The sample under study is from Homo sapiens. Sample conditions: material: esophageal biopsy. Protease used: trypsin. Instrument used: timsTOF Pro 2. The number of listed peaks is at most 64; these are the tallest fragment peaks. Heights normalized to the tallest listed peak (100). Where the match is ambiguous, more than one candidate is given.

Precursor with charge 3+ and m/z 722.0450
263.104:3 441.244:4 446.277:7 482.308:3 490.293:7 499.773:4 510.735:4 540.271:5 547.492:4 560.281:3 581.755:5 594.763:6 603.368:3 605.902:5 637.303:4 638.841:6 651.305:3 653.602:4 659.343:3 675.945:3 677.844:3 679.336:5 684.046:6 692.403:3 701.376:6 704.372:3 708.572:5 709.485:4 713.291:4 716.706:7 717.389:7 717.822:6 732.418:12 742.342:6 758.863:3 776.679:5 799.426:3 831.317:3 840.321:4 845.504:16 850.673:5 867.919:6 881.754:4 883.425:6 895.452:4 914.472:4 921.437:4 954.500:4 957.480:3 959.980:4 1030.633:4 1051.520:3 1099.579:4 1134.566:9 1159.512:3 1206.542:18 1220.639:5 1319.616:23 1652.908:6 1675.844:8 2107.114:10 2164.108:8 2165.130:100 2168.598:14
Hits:
1. KSM(+15.99)KGAGTNEDALIEILTTR, probability 90%
Modified residues: oxidation on M3 | Formula: C90H158N26O33S | Calculated mass: 2163.1205 Da | Mass error: -3.4 ppm | Cleavages seen: 6 of 19 | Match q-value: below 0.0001 | Source protein: Annexin A3 (ANXA3, P12429) | Precursor neutral mass: 2163.113 Da | Residues the ladder does not order: K1-E10, D11-A12, L17-R20
Peak annotations:
  490.293 y4
  510.735 b10++
  594.763 b12-H2O++
  603.368 y5
  651.305 b13-H2O++
  732.418 y6
  845.504 y7
  1206.542 b12
  1319.616 b13
  2164.108 precursor